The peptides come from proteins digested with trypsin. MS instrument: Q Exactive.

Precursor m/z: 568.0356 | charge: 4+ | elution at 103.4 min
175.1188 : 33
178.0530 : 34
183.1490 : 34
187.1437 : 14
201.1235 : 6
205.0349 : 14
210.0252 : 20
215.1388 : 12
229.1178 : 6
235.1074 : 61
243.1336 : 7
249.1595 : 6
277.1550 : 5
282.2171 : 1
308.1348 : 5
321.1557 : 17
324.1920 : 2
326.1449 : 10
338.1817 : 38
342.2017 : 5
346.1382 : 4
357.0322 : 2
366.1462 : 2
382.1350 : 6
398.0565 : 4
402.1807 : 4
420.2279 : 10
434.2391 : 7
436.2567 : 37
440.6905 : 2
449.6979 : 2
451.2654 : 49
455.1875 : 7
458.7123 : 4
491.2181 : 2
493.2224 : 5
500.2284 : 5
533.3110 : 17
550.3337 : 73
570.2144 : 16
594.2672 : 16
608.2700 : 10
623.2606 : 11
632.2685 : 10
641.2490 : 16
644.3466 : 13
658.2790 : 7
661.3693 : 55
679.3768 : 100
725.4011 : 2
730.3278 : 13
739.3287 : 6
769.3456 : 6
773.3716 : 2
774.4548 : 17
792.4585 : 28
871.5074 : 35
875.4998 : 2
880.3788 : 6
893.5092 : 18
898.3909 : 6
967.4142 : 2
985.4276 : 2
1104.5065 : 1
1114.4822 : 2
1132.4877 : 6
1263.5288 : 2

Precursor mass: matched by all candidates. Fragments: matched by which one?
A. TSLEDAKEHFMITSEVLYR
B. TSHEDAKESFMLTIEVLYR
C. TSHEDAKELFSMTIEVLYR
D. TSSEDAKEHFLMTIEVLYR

Option: B; peptide: TSHEDAKESFMLTIEVLYR.

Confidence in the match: 99%
Fragment ions:
y1	175.1188
int. LT-CO	187.1437
int. EV-CO	201.1235
int. LT	215.1388
int. EV	229.1178
int. SF	235.1074
int. IE	243.1336
int. LY-CO	249.1595
int. LY	277.1550
b3-H2O	308.1348
y2-NH3	321.1557
int. IEV-H2O	324.1920
b3	326.1449
y2	338.1817
int. IEV	342.2017
int. SFM	366.1462
int. HED	382.1350
y3-NH3	434.2391
b8-H2O(2+)	440.6905
b8(2+)	449.6979
y3	451.2654
b4	455.1875
y4-NH3	533.3110
y4	550.3337
b5	570.2144
b11-H2O(2+)	623.2606
b11(2+)	632.2685
b6	641.2490
y5-H2O	661.3693
y5	679.3768
b13-H2O(2+)	730.3278
b13(2+)	739.3287
b7	769.3456
y6-H2O	774.4548
y6	792.4585
y7-H2O	875.4998
b8-H2O	880.3788
y7	893.5092
b8	898.3909
b9-H2O	967.4142
b9	985.4276
b10-H2O	1114.4822
b10	1132.4877
b11	1263.5288